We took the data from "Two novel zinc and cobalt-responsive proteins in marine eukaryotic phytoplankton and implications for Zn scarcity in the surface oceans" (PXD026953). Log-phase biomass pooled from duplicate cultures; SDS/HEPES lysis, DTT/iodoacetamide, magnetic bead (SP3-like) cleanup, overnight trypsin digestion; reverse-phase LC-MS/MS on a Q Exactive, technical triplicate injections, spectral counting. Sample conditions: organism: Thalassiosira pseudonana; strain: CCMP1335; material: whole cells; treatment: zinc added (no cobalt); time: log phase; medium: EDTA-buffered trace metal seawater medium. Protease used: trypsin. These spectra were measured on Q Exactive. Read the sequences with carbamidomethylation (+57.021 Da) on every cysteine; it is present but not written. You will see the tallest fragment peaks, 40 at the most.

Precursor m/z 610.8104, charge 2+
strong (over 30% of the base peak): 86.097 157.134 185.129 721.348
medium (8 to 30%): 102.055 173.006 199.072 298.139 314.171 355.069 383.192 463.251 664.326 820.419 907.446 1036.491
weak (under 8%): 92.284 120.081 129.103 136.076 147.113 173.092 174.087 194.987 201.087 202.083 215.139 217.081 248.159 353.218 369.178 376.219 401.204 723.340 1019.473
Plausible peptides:
#1 AIESVGSNSGATK - 0.99
PTMs: none; Theoretical neutral mass: 1219.6044 Da; Matched intensity: 87%; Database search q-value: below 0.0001; Order taken from the database: A1-I2, S7-N8, G10-A11
Marked peaks: 147.11 y1 | 248.16 y2 | 376.22 y4 | 463.25 y5 | 664.33 y7 | 721.35 y8 | 820.42 y9 | 907.45 y10 | 1036.49 y11 | 185.13 b2 | 314.17 b3 | 401.20 b4 | 129.10 y1-H2O | 1019.47 y11-NH3 | 383.19 b4-H2O | 157.13 a2 | 173.09 internal-AT | 174.09 internal-SN-CO | 199.07 internal-ES-H2O | 202.08 internal-SN | 217.08 internal-ES | 86.10 immonium L/I | 102.06 immonium E